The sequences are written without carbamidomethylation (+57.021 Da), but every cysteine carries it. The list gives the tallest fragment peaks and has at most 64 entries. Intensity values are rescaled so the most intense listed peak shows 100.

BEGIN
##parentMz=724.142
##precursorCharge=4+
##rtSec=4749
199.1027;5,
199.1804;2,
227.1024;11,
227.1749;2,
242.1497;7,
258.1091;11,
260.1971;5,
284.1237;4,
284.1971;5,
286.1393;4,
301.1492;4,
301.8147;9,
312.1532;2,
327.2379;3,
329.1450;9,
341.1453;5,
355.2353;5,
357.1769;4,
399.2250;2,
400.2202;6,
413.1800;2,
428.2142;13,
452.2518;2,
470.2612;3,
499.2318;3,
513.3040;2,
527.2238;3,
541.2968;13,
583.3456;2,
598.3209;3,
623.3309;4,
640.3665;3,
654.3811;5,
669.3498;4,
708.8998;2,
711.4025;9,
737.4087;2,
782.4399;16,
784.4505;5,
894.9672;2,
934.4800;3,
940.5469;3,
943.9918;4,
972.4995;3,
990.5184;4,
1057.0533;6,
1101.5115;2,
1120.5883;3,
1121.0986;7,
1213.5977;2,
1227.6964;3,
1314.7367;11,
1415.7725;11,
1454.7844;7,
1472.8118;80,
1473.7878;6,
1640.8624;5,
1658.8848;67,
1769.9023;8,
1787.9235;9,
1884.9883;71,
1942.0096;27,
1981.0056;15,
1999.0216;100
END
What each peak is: {"199.1804": "int(LL-CO)", "227.1024": "int(PE)", "227.1749": "int(LL)", "242.1497": "int(LGA)", "258.1091": "b3", "260.1971": "y2", "284.1237": "int(GPE)", "284.1971": "int(AVL)", "286.1393": "int(DAV)", "301.1492": "a4", "329.1450": "b4", "341.1453": "int(GGPE)", "355.2353": "int(LLGA)", "357.1769": "int(ADAV)", "399.2250": "int(DAVL)", "400.2202": "a5", "413.1800": "int(PEW)", "428.2142": "b5", "513.3040": "a6", "541.2968": "b6", "654.3811": "b7", "711.4025": "b8", "782.4399": "b9", "784.4505": "y7", "934.4800": "y17-NH3++", "940.5469": "y8", "1120.5883": "y22++", "1227.6964": "y11", "1314.7367": "y12", "1415.7725": "y13", "1454.7844": "y14-H2O", "1472.8118": "y14", "1640.8624": "y15-H2O", "1658.8848": "y15", "1769.9023": "y16-H2O", "1787.9235": "y16", "1884.9883": "y17", "1942.0096": "y18", "1981.0056": "y19-H2O", "1999.0216": "y19"}
Shortlist:
1) AADAVLLGAIGGPEWGTSSTVRPEQGLLK [0.99]
Elemental formula: C128H209N35O41; Calculated monoisotopic mass: 2892.5345 Da; Bonds covered: 19 of 28; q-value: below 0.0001; Protein match: 3-isopropylmalate dehydrogenase (LEU1, Q6TWC4); Residues: 68-96; Measured neutral mass: 2892.539 Da; Order taken from the database: A1-D3, S19-V21, P23-L27, L28-K29

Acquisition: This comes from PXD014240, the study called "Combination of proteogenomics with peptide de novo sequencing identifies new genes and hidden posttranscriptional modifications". The sample is from Sordaria macrospora. Protease for the digest: trypsin.